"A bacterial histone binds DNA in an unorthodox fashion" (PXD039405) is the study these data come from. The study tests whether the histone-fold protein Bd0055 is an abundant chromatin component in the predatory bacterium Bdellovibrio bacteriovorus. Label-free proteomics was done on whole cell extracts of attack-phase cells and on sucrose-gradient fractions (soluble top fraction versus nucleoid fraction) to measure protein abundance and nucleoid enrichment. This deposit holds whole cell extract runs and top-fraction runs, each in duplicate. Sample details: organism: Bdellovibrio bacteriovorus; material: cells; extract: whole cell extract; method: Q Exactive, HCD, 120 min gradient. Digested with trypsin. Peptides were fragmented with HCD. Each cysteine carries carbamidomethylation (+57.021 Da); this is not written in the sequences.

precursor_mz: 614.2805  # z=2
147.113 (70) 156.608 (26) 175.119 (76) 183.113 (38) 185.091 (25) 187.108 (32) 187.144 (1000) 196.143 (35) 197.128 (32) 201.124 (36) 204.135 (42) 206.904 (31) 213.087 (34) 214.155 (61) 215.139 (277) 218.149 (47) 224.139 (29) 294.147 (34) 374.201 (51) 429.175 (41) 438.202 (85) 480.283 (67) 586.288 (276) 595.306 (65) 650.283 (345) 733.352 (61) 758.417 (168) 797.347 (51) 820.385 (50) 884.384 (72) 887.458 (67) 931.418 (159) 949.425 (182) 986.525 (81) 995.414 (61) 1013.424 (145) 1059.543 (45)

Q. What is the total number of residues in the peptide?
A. Number of residues: 11.

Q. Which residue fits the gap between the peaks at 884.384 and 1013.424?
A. The observed gap, 129.040, agrees with the residue mass of glutamate (E), 129.043.

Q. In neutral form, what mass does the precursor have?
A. From (m/z − 1.00728) × 2 we get 1226.546 Da.

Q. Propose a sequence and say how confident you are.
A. TIESFPDGSM(+15.99)K (0.99)

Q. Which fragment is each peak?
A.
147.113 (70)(y1) 156.608 (26)(n/a) 175.119 (76)(n/a) 183.113 (38)(n/a) 185.091 (25)(internal PD-CO) 187.108 (32)(n/a) 187.144 (1000)(a2) 196.143 (35)(n/a) 197.128 (32)(b2-H2O) 201.124 (36)(n/a) 204.135 (42)(n/a) 206.904 (31)(n/a) 213.087 (34)(internal PD) 214.155 (61)(n/a) 215.139 (277)(b2) 218.149 (47)(n/a) 224.139 (29)(n/a) 294.147 (34)(y2) 374.201 (51)(y4-CH4SO) 429.175 (41)(n/a) 438.202 (85)(y4) 480.283 (67)(n/a) 586.288 (276)(y6-CH4SO) 595.306 (65)(n/a) 650.283 (345)(y6) 733.352 (61)(y7-CH4SO) 758.417 (168)(n/a) 797.347 (51)(y7) 820.385 (50)(y8-CH4SO) 884.384 (72)(y8) 887.458 (67)(n/a) 931.418 (159)(n/a) 949.425 (182)(y9-CH4SO) 986.525 (81)(n/a) 995.414 (61)(y9-H2O) 1013.424 (145)(y9) 1059.543 (45)(n/a)